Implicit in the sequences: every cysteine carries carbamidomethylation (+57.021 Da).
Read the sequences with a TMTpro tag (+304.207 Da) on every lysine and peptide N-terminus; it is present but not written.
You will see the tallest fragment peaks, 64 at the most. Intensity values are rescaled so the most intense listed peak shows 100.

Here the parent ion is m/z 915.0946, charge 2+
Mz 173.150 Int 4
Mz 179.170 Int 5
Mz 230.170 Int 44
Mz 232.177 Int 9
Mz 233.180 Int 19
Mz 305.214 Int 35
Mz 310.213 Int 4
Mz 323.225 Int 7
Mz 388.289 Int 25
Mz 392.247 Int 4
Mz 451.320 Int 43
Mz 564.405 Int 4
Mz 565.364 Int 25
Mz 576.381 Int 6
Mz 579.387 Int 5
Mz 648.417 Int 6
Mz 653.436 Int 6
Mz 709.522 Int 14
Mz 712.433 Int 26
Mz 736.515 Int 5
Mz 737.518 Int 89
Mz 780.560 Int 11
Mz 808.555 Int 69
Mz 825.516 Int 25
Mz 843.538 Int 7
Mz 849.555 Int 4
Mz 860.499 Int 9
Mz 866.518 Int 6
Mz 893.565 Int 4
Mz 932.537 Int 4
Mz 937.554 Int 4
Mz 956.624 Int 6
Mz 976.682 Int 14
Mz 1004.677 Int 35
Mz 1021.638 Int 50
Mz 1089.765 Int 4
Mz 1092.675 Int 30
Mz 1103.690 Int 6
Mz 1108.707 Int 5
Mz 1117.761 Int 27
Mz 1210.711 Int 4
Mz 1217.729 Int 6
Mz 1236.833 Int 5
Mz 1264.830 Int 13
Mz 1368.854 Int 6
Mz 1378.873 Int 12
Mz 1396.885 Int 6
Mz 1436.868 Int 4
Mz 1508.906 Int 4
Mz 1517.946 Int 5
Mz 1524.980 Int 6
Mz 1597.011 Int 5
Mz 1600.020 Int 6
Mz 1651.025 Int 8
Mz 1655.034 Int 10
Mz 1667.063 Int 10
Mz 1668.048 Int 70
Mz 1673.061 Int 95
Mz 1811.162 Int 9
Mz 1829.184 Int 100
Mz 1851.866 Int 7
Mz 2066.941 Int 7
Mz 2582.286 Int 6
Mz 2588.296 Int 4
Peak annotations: 451.320 = y1 +K, 565.364 = y2 +N, 712.433 = y3 +F, 825.516 = y4 +L, 1021.638 = y6 +PV, 1092.675 = y7 +A, 737.518 = b1 +K, 808.555 = b2 +A, 1004.677 = b4 +PV, 1117.761 = b5 +L, 1264.830 = b6 +F, 1378.873 = b7 +N, 709.522 = a1, 780.560 = a2, 976.682 = a4, 1089.765 = a5, 1236.833 = a6, 1829.184 = p, 310.213 = PVL internal, 305.214 = whole tag
Candidate peptides:
1. KAPVLFNK (99%)
Modifications: only the fixed ones | Chemical formula: C68[13C]21H148N14[15N]6O19 | Calculated mass: 1828.1756 Da | Error: -0.5 ppm | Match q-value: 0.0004 | Source protein: NAD(P) transhydrogenase, mitochondrial (NNT, Q13423) | Precursor neutral mass: 1828.175 Da | Residues the ladder does not order: P3-V4

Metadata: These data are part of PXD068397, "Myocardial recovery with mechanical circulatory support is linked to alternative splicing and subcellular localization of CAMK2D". Sampled organism(s): Homo sapiens. Proteolysis: trypsin. Measurements were performed with Q Exactive HF-X as the instrument. The software merged each recognised isotope cluster into one peak at charge 1.